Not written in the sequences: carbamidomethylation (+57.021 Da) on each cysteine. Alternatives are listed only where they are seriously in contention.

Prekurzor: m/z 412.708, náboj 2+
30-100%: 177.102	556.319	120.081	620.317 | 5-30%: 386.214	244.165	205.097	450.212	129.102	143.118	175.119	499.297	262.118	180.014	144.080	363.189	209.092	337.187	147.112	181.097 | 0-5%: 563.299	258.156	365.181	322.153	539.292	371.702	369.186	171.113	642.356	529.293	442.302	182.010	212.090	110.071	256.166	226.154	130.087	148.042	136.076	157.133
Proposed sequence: GFGLQM[Oxidation]R
Certainty: near certain, 99%
Monoisotopic mass: 823.4011 Da
Intensity explained: 76%
Matched peaks:
175.119: y1
322.153: y2
450.212: y3
563.299: y4
620.317: y5
205.097: b2
262.118: b3
258.156: y2-CH4SO
386.214: y3-CH4SO
499.297: y4-CH4SO
556.319: y5-CH4SO
177.102: a2
143.118: internal-GL-CO
171.113: internal-GL
120.081: F immonium

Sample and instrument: Protease: trypsin. Spectra from Q Exactive, fragmentation method HCD.